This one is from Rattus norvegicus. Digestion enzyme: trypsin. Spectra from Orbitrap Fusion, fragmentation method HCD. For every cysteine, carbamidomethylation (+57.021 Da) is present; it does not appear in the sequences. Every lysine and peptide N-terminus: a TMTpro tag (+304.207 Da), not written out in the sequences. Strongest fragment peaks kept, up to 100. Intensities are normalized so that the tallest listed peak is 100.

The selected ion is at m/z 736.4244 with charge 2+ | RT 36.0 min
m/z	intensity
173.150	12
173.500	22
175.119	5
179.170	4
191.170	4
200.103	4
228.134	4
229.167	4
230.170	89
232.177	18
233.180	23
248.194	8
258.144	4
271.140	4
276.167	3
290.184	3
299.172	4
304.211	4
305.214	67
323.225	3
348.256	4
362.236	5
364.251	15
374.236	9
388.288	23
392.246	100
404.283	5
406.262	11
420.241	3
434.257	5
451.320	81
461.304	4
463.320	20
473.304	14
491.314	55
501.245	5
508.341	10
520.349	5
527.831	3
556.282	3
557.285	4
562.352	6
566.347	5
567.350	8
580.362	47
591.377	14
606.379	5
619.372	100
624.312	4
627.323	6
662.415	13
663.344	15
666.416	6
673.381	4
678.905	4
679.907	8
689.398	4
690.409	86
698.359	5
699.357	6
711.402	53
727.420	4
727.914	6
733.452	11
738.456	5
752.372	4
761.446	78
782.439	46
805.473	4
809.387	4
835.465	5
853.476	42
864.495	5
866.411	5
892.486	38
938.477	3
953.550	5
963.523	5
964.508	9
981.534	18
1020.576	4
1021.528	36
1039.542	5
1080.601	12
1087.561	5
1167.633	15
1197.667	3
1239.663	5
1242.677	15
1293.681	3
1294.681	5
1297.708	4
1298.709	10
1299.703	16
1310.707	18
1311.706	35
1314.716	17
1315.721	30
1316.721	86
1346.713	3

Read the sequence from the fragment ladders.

Since the precursor at m/z 736.4244 has charge 2+, its neutral mass is 1470.834 Da.

The y-ion series, read from the C-terminus, with a start of 19.018 (water plus a proton):
y1 451.320: +432.302 = K(+304.21)
y2 580.362: +129.042 = E
y3 711.402: +131.040 = M
y4 782.439: +71.037 = A
y5 853.476: +71.037 = A
y6 981.534: +128.058 = Q
y7 1080.601: +99.067 = V
Last y ion to MH+: 391.24 = S with the terminal +304.21

Here is the b series, read from the N-terminus and starting from a proton (1.007):
b1 392.246: +391.239 = S with the terminal +304.21
b2 491.314: +99.068 = V
b3 619.372: +128.058 = Q
b4 690.409: +71.037 = A
b5 761.446: +71.037 = A
b6 892.486: +131.040 = M
b7 1021.528: +129.042 = E
Remainder from the last b ion to MH+ minus water: 432.30 = K(+304.21)

The spectrum is assigned to SVQAAMEK, calculated mass 1470.836 Da.

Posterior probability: 99%
Assignments:
451.320: y1
580.362: y2
711.402: y3
782.439: y4
853.476: y5
981.534: y6
1080.601: y7
392.246: b1
491.314: b2
619.372: b3
690.409: b4
761.446: b5
892.486: b6
1021.528: b7
562.352: y2-H2O
835.465: y5-H2O
963.523: y6-H2O
964.508: y6-NH3
473.304: b2-H2O
673.381: b4-NH3
364.251: a1
463.320: a2
591.377: a3
662.415: a4
733.452: a5
864.495: a6
727.420: precursor-H2O++
727.914: precursor-NH3++
200.103: int(QA)
228.134: int(VQ)
271.140: int(QAA)
299.172: int(VQA)
305.214: tag ion